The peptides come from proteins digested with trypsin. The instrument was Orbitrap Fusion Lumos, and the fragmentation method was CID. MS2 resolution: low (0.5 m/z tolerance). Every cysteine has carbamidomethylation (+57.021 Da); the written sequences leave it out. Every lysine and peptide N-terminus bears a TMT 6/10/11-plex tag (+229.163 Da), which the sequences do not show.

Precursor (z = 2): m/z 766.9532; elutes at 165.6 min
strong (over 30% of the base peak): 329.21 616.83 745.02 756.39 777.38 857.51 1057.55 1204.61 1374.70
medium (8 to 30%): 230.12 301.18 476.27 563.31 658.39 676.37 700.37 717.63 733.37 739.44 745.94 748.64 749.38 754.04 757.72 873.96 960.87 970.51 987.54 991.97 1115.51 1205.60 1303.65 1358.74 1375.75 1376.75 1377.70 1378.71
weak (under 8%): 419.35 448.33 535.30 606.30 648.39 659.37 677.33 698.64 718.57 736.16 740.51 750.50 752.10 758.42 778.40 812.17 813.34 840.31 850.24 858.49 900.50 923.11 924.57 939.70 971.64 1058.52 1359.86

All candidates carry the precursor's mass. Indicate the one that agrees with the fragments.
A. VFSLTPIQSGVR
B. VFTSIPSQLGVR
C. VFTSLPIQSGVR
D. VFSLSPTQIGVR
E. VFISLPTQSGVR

A

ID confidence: 99%
Fragment matches:
756.39  y(7)
857.51  y(8)
970.51  y(9)
1057.55  y(10)
1204.61  y(11)
329.21  b(1)
476.27  b(2)
563.31  b(3)
676.37  b(4)
777.38  b(5)
987.54  b(7)
1115.51  b(8)
1358.74  b(11)
739.44  y(7)-NH3
658.39  b(4)-H2O
301.18  a(1)
448.33  a(2)
535.30  a(3)
648.39  a(4)
749.38  a(5)
757.72  precursor-H2O++
677.33  b(4) M+1
740.51  y(7)-NH3 M+1
778.40  b(5) M+1
858.49  y(8) M+1
971.64  y(9) M+1
1058.52  y(10) M+1
1205.60  y(11) M+1
1359.86  b(11) M+1